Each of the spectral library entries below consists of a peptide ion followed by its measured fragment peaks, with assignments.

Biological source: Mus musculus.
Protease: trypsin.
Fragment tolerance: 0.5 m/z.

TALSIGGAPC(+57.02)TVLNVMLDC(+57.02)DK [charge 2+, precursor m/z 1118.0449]
* 110.07, 0.76
* 120.09, 0.55
* 129.11, 0.50 "y1-H2O"
* 135.99, 0.31
* 138.06, 0.59
* 173.06, 0.84 "b2"
* 185.06, 0.37
* 186.18, 0.33
* 201.12, 0.45
* 226.17, 0.42
* 227.03, 0.29
* 252.05, 0.29
* 258.12, 0.32 "a3"
* 262.17, 0.44 "y2"
* 268.08, 0.32
* 297.02, 0.33
* 341.18, 0.57
* 343.26, 0.34
* 355.17, 0.99 "b4-H2O"
* 359.14, 0.47
* 404.09, 0.30 "y3-H2O"
* 408.28, 0.35
* 422.23, 0.51 "y3"
* 423.27, 0.30
* 434.17, 0.33
* 438.15, 0.30
* 440.22, 0.44
* 443.06, 0.29
* 458.18, 0.43
* 470.45, 0.33
* 504.28, 0.29
* 537.29, 0.78 "y4"
* 553.24, 0.35
* 581.38, 0.31
* 600.57, 0.59
* 607.47, 0.29
* 619.33, 0.33
* 620.34, 0.31
* 630.49, 0.38
* 635.16, 0.40
* 643.36, 0.41
* 650.27, 0.64 "y5"
* 657.59, 0.47
* 668.29, 0.31
* 695.43, 0.33
* 700.46, 0.34
* 714.12, 0.36
* 724.27, 0.31
* 742.51, 0.58
* 743.54, 0.31
* 746.93, 0.33
* 756.32, 0.42
* 780.17, 0.34
* 781.35, 1.00 "y6"
* 784.52, 0.35
* 805.38, 0.37
* 845.91, 0.30
* 861.87, 0.43
* 869.82, 0.30
* 880.36, 0.46 "y7"
* 994.20, 0.62
* 1028.62, 0.36
* 1078.34, 0.30
* 1107.48, 0.53 "y9"
Match probability: 0.99

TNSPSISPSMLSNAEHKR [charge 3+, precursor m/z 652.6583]
* 110.06, 0.36 "immonium H"
* 120.11, 0.37
* 129.12, 0.80
* 130.16, 0.26
* 136.06, 0.43
* 147.07, 0.21
* 157.03, 0.23 "y1-H2O"
* 171.10, 0.25
* 175.14, 0.40 "y1"
* 185.13, 0.56
* 199.12, 0.32 "b2-NH3"
* 201.06, 0.20
* 216.11, 0.54 "b2"
* 254.13, 0.30
* 272.12, 0.27
* 299.09, 0.19
* 303.06, 0.27 "b3 or y2"
* 328.03, 0.22
* 440.32, 0.21 "y3"
* 458.38, 0.24
* 463.37, 0.20
* 470.24, 0.20 "b5-NH3"
* 478.31, 0.21
* 487.25, 0.20 "b5"
* 534.65, 0.22
* 543.46, 0.21 "y9++"
* 548.43, 0.21
* 552.37, 0.28 "y4-NH3 or y15+++"
* 555.43, 0.50
* 556.49, 0.25
* 569.31, 0.20 "y4"
* 576.21, 0.20
* 585.09, 0.29
* 589.31, 0.26
* 596.24, 0.23
* 598.62, 0.28
* 601.76, 0.20 "b12++"
* 603.61, 0.21
* 608.87, 0.23
* 618.43, 0.23
* 634.66, 0.20
* 635.54, 1.00 "y11++"
* 636.43, 0.27
* 637.47, 0.20
* 640.53, 0.25 "y5"
* 643.52, 0.21
* 644.48, 0.32
* 679.11, 0.41 "y12++"
* 680.15, 0.39
* 733.54, 0.25
* 738.69, 0.21
* 741.06, 0.20
* 754.42, 0.22 "y6"
* 779.48, 0.27
* 786.70, 0.24
* 827.37, 0.23 "b16++ or y15++"
* 828.34, 0.20
* 841.52, 0.48 "y7"
* 842.51, 0.29 "y7 13C"
* 954.54, 0.21 "y8"
* 955.57, 0.22
* 956.50, 0.20
* 1269.74, 0.39 "y11"
* 1270.71, 0.26 "y11 13C"
Match probability: 0.99